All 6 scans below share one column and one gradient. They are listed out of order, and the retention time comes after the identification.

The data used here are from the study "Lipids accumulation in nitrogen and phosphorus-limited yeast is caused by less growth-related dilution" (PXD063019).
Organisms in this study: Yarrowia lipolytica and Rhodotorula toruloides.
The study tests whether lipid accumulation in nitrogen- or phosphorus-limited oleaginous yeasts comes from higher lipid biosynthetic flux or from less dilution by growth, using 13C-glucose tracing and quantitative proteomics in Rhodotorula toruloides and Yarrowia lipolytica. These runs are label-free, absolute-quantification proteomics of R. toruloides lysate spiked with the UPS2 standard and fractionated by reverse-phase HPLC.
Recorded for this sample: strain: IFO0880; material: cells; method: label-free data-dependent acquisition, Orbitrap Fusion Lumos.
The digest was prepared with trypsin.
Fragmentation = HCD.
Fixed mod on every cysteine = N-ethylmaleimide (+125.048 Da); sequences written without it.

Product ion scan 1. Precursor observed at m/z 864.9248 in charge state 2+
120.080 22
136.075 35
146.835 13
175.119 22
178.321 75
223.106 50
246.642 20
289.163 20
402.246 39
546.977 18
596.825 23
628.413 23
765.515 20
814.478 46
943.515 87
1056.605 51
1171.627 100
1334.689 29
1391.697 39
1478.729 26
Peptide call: SYSGYDIEDALILNR [99%]
Ions assigned:
120.080 22 ?
136.075 35 Imm-Y
146.835 13 ?
175.119 22 y1
178.321 75 ?
223.106 50 a2
246.642 20 ?
289.163 20 y2
402.246 39 y3
546.977 18 ?
596.825 23 ?
628.413 23 y5
765.515 20 ?
814.478 46 y7
943.515 87 y8
1056.605 51 y9
1171.627 100 y10
1334.689 29 y11
1391.697 39 y12
1478.729 26 y13
RT: 77.6 min

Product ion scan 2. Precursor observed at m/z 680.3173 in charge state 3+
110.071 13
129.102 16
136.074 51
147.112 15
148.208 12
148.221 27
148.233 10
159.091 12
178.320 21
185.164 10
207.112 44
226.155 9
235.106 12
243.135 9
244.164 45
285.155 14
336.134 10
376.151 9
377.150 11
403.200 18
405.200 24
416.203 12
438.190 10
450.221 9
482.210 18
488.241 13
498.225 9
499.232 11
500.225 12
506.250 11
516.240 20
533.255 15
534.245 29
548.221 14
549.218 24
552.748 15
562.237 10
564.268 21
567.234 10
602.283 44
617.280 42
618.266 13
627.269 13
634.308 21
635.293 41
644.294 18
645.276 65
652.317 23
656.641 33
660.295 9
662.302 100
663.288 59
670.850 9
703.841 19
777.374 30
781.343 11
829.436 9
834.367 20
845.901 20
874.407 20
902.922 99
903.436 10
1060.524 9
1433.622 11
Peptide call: AYGGHFGREEFTWEQPK [99%]
Ions assigned:
110.071 13 Imm-H
129.102 16 y1-H2O
136.074 51 Imm-Y
147.112 15 y1
148.208 12 ?
148.221 27 ?
148.233 10 ?
159.091 12 Imm-W
178.320 21 ?
185.164 10 ?
207.112 44 a2
226.155 9 y2-H2O
235.106 12 b2
243.135 9 ?
244.164 45 y2
285.155 14 ?
336.134 10 ?
376.151 9 ?
377.150 11 ?
403.200 18 ?
405.200 24 ?
416.203 12 ?
438.190 10 ?
450.221 9 ?
482.210 18 ?
488.241 13 ?
498.225 9 ?
499.232 11 ?
500.225 12 ?
506.250 11 ?
516.240 20 ?
533.255 15 ?
534.245 29 ?
548.221 14 ?
549.218 24 ?
552.748 15 b10^2
562.237 10 ?
564.268 21 ?
567.234 10 ?
602.283 44 y15^3
617.280 42 b11-H2O^2
618.266 13 ?
627.269 13 ?
634.308 21 ?
635.293 41 ?
644.294 18 ?
645.276 65 ?
652.317 23 ?
656.641 33 y16^3
660.295 9 ?
662.302 100 ?
663.288 59 ?
670.850 9 ?
703.841 19 y11^2
777.374 30 y12^2
781.343 11 ?
829.436 9 ?
834.367 20 b14^2
845.901 20 y13^2
874.407 20 y14^2
902.922 99 y15^2
903.436 10 ?
1060.524 9 ?
1433.622 11 ?
RT: 48.9 min

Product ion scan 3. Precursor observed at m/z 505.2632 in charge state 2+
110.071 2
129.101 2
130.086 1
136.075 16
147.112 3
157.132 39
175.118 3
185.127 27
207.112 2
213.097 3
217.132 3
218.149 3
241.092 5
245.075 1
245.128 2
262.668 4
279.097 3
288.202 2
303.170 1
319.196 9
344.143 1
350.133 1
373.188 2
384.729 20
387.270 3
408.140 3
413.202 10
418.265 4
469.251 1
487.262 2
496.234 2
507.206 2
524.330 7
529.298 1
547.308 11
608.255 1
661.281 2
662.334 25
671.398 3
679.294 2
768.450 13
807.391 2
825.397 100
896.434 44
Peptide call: LAYDEVTAK [99%]
Ions assigned:
110.071 2 ?
129.101 2 y1-H2O
130.086 1 y1-NH3
136.075 16 Imm-Y
147.112 3 y1
157.132 39 a2
175.118 3 ?
185.127 27 b2
207.112 2 ?
213.097 3 ?
217.132 3 ?
218.149 3 y2
241.092 5 ?
245.075 1 internal DE
245.128 2 ?
262.668 4 ?
279.097 3 internal YD
288.202 2 ?
303.170 1 ?
319.196 9 y3
344.143 1 internal DEV
350.133 1 internal AYD
373.188 2 ?
384.729 20 ?
387.270 3 ?
408.140 3 internal YDE
413.202 10 y7^2
418.265 4 y4
469.251 1 ?
487.262 2 ?
496.234 2 ?
507.206 2 internal YDEV
524.330 7 ?
529.298 1 y5-H2O
547.308 11 y5
608.255 1 ?
661.281 2 ?
662.334 25 y6
671.398 3 ?
679.294 2 ?
768.450 13 ?
807.391 2 y7-H2O
825.397 100 y7
896.434 44 y8
RT: 34.0 min

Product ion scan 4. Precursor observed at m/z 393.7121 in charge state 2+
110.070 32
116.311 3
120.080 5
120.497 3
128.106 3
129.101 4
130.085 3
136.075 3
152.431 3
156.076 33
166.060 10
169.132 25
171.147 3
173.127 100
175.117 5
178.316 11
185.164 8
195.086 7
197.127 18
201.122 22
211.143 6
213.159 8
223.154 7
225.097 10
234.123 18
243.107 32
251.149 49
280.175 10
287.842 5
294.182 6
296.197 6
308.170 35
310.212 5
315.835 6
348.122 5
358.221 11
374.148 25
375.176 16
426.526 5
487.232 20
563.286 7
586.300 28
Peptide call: SIVLMSH [98%]
Ions assigned:
110.070 32 Imm-H
116.311 3 ?
120.080 5 ?
120.497 3 ?
128.106 3 ?
129.101 4 ?
130.085 3 ?
136.075 3 ?
152.431 3 ?
156.076 33 y1
166.060 10 ?
169.132 25 ?
171.147 3 ?
173.127 100 a2
175.117 5 ?
178.316 11 ?
185.164 8 internal IV-CO
195.086 7 ?
197.127 18 ?
201.122 22 b2
211.143 6 ?
213.159 8 internal IV
223.154 7 ?
225.097 10 y2-H2O
234.123 18 ?
243.107 32 y2
251.149 49 ?
280.175 10 ?
287.842 5 ?
294.182 6 ?
296.197 6 ?
308.170 35 ?
310.212 5 ?
315.835 6 ?
348.122 5 ?
358.221 11 ?
374.148 25 y3
375.176 16 ?
426.526 5 ?
487.232 20 y4
563.286 7 ?
586.300 28 y5
RT: 44.3 min

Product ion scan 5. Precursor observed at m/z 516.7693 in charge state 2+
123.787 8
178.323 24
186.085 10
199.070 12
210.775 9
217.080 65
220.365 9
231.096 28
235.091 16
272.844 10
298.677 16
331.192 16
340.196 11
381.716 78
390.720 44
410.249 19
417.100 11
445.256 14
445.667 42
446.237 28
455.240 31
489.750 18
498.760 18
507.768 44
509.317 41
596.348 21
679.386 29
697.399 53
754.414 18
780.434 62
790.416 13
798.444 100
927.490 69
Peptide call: RPGVVSTTES [99%]
Ions assigned:
123.787 8 ?
178.323 24 ?
186.085 10 ?
199.070 12 ?
210.775 9 ?
217.080 65 y2-H2O
220.365 9 ?
231.096 28 internal TE
235.091 16 y2
272.844 10 ?
298.677 16 b6^2
331.192 16 ?
340.196 11 b7-H2O^2
381.716 78 ?
390.720 44 b8-H2O^2
410.249 19 b4
417.100 11 ?
445.256 14 ?
445.667 42 ?
446.237 28 ?
455.240 31 b9-H2O^2
489.750 18 ?
498.760 18 ?
507.768 44 p-H2O^2
509.317 41 b5
596.348 21 b6
679.386 29 b7-H2O
697.399 53 b7
754.414 18 ?
780.434 62 b8-H2O
790.416 13 ?
798.444 100 b8
927.490 69 b9
RT: 19.4 min

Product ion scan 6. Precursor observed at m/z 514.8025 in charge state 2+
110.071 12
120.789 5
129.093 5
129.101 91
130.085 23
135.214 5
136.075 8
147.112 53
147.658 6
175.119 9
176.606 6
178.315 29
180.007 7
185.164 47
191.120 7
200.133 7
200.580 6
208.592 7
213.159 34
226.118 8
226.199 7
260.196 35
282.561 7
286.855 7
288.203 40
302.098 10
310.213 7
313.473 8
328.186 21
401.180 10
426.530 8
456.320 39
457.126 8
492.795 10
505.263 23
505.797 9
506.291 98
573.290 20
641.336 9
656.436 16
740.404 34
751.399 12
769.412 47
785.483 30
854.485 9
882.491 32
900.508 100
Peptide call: KDESLPVIK [99%]
Ions assigned:
110.071 12 ?
120.789 5 ?
129.093 5 ?
129.101 91 y1-H2O
130.085 23 y1-NH3
135.214 5 ?
136.075 8 ?
147.112 53 y1
147.658 6 ?
175.119 9 ?
176.606 6 ?
178.315 29 ?
180.007 7 ?
185.164 47 internal VI-CO
191.120 7 ?
200.133 7 ?
200.580 6 ?
208.592 7 ?
213.159 34 internal VI
226.118 8 b2-H2O
226.199 7 ?
260.196 35 y2
282.561 7 ?
286.855 7 ?
288.203 40 ?
302.098 10 ?
310.213 7 internal LPV
313.473 8 ?
328.186 21 ?
401.180 10 ?
426.530 8 ?
456.320 39 y4
457.126 8 ?
492.795 10 ?
505.263 23 ?
505.797 9 p-H2O^2
506.291 98 p-NH3^2
573.290 20 b5
641.336 9 ?
656.436 16 y6
740.404 34 ?
751.399 12 b7-H2O
769.412 47 b7
785.483 30 y7
854.485 9 ?
882.491 32 b8
900.508 100 y8
RT: 37.3 min